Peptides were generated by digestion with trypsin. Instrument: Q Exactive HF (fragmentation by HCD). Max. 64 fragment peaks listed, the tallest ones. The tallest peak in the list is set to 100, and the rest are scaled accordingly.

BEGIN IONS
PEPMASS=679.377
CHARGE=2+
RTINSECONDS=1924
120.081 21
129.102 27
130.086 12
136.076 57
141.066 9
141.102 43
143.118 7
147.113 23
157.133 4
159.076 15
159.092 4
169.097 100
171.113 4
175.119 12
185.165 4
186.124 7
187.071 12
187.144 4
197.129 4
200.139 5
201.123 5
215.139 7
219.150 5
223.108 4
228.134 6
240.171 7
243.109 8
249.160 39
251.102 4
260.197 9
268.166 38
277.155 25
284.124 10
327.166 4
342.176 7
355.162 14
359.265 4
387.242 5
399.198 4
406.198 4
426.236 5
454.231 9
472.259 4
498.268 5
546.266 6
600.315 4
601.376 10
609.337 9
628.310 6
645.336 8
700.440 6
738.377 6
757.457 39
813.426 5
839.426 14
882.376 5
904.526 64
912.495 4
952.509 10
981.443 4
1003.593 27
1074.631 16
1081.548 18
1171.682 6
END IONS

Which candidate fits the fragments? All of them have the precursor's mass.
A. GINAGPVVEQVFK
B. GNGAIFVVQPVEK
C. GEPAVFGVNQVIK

Answer: C, GEPAVFGVNQVIK. b and y ions that find a matching peak: 3 for A, 1 for B and 13 for C.

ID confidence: firm, 99%
Matched peaks: 120.081 -> Imm-F, 129.102 -> y1-H2O, 130.086 -> y1-NH3, 147.113 -> y1, 159.076 -> a2, 187.071 -> b2, 260.197 -> y2, 268.166 -> int(PAV), 284.124 -> b3, 327.166 -> a4, 342.176 -> int(VNQ), 355.162 -> b4, 359.265 -> y3, 399.198 -> int(GVNQ), 426.236 -> a5, 454.231 -> b5, 472.259 -> int(PAVFG), 700.440 -> y6, 757.457 -> y7, 904.526 -> y8, 1003.593 -> y9, 1074.631 -> y10, 1171.682 -> y11